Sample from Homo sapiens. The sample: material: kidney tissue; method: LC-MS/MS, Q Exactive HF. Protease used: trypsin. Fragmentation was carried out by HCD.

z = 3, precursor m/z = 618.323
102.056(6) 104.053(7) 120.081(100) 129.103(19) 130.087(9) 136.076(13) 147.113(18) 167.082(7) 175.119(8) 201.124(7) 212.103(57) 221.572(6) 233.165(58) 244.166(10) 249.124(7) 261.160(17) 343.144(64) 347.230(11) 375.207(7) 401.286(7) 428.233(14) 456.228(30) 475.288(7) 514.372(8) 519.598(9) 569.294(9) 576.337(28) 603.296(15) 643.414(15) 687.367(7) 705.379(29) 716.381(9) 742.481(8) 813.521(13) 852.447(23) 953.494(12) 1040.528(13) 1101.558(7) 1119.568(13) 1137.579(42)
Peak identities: 102.056 (E immonium), 104.053 (M immonium), 120.081 (F immonium), 129.103 (y1-H2O), 130.087 (y1-NH3), 147.113 (y1), 201.124 (int SL), 212.103 (int PN), 233.165 (a2), 249.124 (int TF), 261.160 (b2), 343.144 (int PNM), 347.230 (y3), 456.228 (int PNML), 475.288 (y4), 569.294 (y10++), 576.337 (y5), 603.296 (b5), 687.367 (y6-H2O), 705.379 (y6), 716.381 (b6), 852.447 (y7), 953.494 (y8), 1040.528 (y9), 1119.568 (y10-H2O), 1137.579 (y10)
Plausible peptides:
1) LFPNMLPSTFETQSLK (firm, 99%)
Modified residues: none
Molecular formula: C85H133N19O25S
Intensity explained: 82%
Cleavages seen: 11 of 15
Source protein: Mitochondrial proton/calcium exchanger protein (LETM1, O95202)
Residues: 231-246
Organism: Homo sapiens